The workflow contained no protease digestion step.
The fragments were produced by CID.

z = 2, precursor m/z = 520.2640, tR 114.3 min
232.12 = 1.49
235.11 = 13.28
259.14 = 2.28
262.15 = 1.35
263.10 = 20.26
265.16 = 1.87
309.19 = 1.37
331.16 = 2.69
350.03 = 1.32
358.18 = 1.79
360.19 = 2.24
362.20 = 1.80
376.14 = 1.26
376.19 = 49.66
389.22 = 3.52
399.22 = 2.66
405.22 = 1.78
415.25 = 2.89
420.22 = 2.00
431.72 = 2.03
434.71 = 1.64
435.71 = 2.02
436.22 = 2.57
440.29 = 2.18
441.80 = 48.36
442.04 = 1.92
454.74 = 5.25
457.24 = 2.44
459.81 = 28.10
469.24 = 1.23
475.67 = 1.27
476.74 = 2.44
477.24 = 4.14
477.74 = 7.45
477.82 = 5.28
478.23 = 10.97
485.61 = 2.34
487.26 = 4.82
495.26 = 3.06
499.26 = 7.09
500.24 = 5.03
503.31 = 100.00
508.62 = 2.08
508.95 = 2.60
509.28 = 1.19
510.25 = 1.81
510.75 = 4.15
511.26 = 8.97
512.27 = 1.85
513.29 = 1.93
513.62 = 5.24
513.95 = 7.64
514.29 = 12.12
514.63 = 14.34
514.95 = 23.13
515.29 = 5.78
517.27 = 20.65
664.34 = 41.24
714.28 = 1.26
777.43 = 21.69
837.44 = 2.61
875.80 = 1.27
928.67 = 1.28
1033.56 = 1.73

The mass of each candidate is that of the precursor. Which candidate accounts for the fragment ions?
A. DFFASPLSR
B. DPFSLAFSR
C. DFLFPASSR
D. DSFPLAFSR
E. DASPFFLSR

C = DFLFPASSR. The b and y ions that match come to 4 for A, 1 for B, 9 for C, 1 for D and 1 for E.

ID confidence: almost certain
Ion assignments:
b3 376.19
y6 664.34
y7 777.43
y5 517.27
b2 263.10
a2 235.11
precursor-H2O++ 511.26
y5-H2O 499.26
y5-NH3 500.24
y7++ 389.22
y5++ 259.14
y4 420.22
b3-H2O 358.18
y2 262.15